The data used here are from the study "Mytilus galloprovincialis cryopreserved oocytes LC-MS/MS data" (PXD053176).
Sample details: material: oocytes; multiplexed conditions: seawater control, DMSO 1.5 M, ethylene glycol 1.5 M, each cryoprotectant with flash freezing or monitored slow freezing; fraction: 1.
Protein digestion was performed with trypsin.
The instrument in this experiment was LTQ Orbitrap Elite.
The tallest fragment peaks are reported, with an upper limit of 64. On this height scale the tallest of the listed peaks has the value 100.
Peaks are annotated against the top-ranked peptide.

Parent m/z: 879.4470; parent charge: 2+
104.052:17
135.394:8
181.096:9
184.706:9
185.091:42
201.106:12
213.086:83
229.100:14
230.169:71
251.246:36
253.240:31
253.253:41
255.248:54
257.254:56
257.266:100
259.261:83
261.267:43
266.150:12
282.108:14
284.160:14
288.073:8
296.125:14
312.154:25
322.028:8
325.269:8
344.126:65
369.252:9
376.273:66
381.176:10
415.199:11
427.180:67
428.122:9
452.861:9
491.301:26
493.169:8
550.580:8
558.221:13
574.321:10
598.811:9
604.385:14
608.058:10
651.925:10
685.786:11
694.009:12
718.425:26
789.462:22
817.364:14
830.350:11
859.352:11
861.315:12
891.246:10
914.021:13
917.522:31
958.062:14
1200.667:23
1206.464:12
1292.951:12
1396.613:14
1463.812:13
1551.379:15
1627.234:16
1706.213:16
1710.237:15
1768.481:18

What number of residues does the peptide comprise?
Number of residues: 14.

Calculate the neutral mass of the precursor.
Take the m/z, subtract 1.00728, multiply what remains by 2, and you get 1756.879 Da.

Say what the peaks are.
{"immonium M": 104.052, "a2": 201.106, "b2": 229.100, "intact tag": 230.169, "internal PSV-H2O": 266.150, "internal PSV": 284.160, "internal PDV": 312.154, "b3": 344.126, "y1": 376.273, "internal PDVD": 427.180, "y2": 491.301, "b5": 558.221, "y3": 604.385, "y4": 718.425, "y5": 789.462, "y6": 917.522, "y9": 1200.667}

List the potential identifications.
MPDVDPSVQANLDK(tmt) 99%